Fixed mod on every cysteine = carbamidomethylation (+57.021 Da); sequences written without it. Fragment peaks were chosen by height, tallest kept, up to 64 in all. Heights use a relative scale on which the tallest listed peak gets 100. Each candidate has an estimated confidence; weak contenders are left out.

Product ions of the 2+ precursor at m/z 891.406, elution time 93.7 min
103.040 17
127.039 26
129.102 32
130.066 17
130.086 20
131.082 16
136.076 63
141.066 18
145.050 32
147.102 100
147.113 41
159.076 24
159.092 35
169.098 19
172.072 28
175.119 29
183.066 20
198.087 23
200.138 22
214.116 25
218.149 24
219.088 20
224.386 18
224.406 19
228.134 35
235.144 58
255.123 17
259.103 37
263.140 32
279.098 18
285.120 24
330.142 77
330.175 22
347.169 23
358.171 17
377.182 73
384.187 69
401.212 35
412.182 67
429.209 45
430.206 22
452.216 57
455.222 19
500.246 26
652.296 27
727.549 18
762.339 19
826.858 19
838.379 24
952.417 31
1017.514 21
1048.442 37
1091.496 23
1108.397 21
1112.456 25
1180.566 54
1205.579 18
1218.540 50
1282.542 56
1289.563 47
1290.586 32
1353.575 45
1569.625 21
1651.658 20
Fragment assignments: [(129.102, "y1-H2O"), (130.086, "y1-NH3"), (131.082, "a2"), (141.066, "b2-H2O"), (147.113, "y1"), (159.076, "b2"), (159.092, "W immonium"), (198.087, "b3-H2O"), (200.138, "y2-H2O"), (218.149, "y2"), (228.134, "internal-VAG"), (259.103, "internal-SGN"), (330.142, "b4"), (358.171, "internal-SGNV"), (401.212, "a5"), (412.182, "b5-NH3"), (429.209, "b5"), (452.216, "y4"), (500.246, "b6"), (652.296, "y6"), (838.379, "y7"), (952.417, "y8"), (1112.456, "y9"), (1282.542, "y11"), (1353.575, "y12")]
Rank 1: ASGNVAGLCNWAESM(ox)AK
Confidence: 99%
Molecular formula: C73H116N22O26S2; Calculated mass: 1780.7873 Da; Share of listed intensity explained: 42%; Taxon: Chlamydomonas reinhardtii; Order not fixed by the main ion series: A1-S2, G3-N4, G7-L8, A12-E13, S14-M15

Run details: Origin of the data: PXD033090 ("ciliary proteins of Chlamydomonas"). The analysed material came from Chlamydomonas reinhardtii. Sample details: strain: 21gr (CC-1690, mt+); genotype: wild type; material: cilia. Digest: trypsin. MS instrument: Q Exactive HF | fragmentation: HCD.